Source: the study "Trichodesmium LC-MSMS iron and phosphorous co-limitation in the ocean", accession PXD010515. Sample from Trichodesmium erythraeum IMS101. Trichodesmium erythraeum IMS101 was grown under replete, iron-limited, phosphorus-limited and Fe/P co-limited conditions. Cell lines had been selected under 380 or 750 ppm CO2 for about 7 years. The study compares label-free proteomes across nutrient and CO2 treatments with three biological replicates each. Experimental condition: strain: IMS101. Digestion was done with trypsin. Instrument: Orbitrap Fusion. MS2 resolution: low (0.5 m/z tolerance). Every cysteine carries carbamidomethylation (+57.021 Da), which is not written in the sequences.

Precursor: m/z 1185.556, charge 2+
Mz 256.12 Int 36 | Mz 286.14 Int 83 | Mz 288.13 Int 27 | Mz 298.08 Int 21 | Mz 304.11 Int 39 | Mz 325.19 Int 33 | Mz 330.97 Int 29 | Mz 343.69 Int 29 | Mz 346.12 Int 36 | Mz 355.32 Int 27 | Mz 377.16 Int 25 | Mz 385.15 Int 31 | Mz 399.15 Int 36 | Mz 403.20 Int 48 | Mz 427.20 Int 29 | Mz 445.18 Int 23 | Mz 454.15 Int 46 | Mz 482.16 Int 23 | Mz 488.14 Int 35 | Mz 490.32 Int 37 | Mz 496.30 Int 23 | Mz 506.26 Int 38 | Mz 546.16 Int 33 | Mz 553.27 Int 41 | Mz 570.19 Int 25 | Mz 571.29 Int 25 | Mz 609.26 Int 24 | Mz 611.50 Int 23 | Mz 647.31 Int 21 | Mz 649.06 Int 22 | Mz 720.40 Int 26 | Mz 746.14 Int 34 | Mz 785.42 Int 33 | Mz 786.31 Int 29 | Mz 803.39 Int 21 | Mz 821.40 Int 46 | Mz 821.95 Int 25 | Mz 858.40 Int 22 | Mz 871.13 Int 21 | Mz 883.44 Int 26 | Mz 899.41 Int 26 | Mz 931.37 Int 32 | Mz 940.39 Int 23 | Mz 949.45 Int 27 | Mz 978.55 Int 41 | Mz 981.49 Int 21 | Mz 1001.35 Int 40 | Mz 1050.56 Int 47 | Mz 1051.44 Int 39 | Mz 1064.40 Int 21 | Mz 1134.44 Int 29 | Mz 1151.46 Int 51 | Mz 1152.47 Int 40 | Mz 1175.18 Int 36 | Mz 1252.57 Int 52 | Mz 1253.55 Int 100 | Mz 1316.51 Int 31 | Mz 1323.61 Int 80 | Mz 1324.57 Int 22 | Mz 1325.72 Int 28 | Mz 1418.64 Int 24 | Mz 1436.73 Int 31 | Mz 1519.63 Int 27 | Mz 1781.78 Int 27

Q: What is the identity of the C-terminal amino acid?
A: The residue is lysine (K).

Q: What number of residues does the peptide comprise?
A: 22 residues in total.

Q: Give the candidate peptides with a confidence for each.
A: SSEVSVDETLATTTQTDVETEK
Confidence: high, 99%

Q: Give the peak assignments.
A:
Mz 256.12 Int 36 [unknown] | Mz 286.14 Int 83 [b3-H2O] | Mz 288.13 Int 27 [unknown] | Mz 298.08 Int 21 [unknown] | Mz 304.11 Int 39 [b3] | Mz 325.19 Int 33 [unknown] | Mz 330.97 Int 29 [unknown] | Mz 343.69 Int 29 [unknown] | Mz 346.12 Int 36 [unknown] | Mz 355.32 Int 27 [unknown] | Mz 377.16 Int 25 [y3] | Mz 385.15 Int 31 [b4-H2O] | Mz 399.15 Int 36 [unknown] | Mz 403.20 Int 48 [b4] | Mz 427.20 Int 29 [unknown] | Mz 445.18 Int 23 [unknown] | Mz 454.15 Int 46 [unknown] | Mz 482.16 Int 23 [unknown] | Mz 488.14 Int 35 [unknown] | Mz 490.32 Int 37 [b5] | Mz 496.30 Int 23 [unknown] | Mz 506.26 Int 38 [y4] | Mz 546.16 Int 33 [unknown] | Mz 553.27 Int 41 [unknown] | Mz 570.19 Int 25 [unknown] | Mz 571.29 Int 25 [b6-H2O] | Mz 609.26 Int 24 [unknown] | Mz 611.50 Int 23 [unknown] | Mz 647.31 Int 21 [unknown] | Mz 649.06 Int 22 [unknown] | Mz 720.40 Int 26 [y6] | Mz 746.14 Int 34 [unknown] | Mz 785.42 Int 33 [unknown] | Mz 786.31 Int 29 [unknown] | Mz 803.39 Int 21 [y7-H2O] | Mz 821.40 Int 46 [y7] | Mz 821.95 Int 25 [unknown] | Mz 858.40 Int 22 [unknown] | Mz 871.13 Int 21 [unknown] | Mz 883.44 Int 26 [unknown] | Mz 899.41 Int 26 [unknown] | Mz 931.37 Int 32 [unknown] | Mz 940.39 Int 23 [unknown] | Mz 949.45 Int 27 [y8] | Mz 978.55 Int 41 [unknown] | Mz 981.49 Int 21 [unknown] | Mz 1001.35 Int 40 [unknown] | Mz 1050.56 Int 47 [y9] | Mz 1051.44 Int 39 [y9 iso1] | Mz 1064.40 Int 21 [unknown] | Mz 1134.44 Int 29 [y10-NH3] | Mz 1151.46 Int 51 [y10] | Mz 1152.47 Int 40 [y10 iso1] | Mz 1175.18 Int 36 [unknown] | Mz 1252.57 Int 52 [y11] | Mz 1253.55 Int 100 [unknown] | Mz 1316.51 Int 31 [unknown] | Mz 1323.61 Int 80 [y12] | Mz 1324.57 Int 22 [y12 iso1] | Mz 1325.72 Int 28 [unknown] | Mz 1418.64 Int 24 [y13-H2O] | Mz 1436.73 Int 31 [y13] | Mz 1519.63 Int 27 [unknown] | Mz 1781.78 Int 27 [y16]

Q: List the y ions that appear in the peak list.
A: y3, y4, y6, y7, y8, y9, y10, y11, y12, y13 and y16.

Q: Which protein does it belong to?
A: Tetratricopeptide TPR_2 (Tery_3314, Q10ZA6), residues 382 to 403.